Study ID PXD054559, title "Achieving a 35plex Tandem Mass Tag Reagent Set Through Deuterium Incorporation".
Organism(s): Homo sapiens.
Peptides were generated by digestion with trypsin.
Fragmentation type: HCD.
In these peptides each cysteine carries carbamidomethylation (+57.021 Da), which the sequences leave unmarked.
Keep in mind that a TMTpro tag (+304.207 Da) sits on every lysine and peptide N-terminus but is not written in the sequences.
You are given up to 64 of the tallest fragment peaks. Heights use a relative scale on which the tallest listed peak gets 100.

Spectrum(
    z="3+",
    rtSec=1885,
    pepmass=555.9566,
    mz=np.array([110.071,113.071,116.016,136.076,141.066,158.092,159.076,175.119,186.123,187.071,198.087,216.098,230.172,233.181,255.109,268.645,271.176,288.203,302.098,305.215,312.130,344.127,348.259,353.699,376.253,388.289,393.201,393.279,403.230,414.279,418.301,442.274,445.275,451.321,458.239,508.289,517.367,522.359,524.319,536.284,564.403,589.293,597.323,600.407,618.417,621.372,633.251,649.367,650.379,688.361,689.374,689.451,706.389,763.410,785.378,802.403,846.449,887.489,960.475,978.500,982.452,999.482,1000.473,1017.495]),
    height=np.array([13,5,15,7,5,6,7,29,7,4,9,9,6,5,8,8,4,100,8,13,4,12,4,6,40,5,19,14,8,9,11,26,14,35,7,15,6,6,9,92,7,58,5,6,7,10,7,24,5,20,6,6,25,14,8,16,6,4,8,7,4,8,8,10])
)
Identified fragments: 141.066: int GT-H2O, 158.092: y1-NH3, 159.076: int GT, 175.119: y1, 187.071: int GE, 198.087: int TN-H2O, 216.098: int TN, 271.176: y2-NH3, 288.203: y2, 302.098: int GED, 305.215: tag ion, 348.259: a1, 376.253: b1, 403.230: y3, 508.289: a2, 536.284: b2, 589.293: y5, 621.372: a3, 649.367: b3, 688.361: y6, 706.389: b4, 763.410: b5, 785.378: y7-NH3, 802.403: y7, 846.449: b6-H2O, 960.475: y9, 978.500: b7, 999.482: y10-H2O, 1000.473: y10-NH3, 1017.495: y10
Match: ACIGGTNVGEDIR, high
Matched intensity: 65% | Bond coverage: 11 of 12 | Taxon: Homo sapiens | Observed mass: 1664.848 Da | Order taken from the database: G9-E10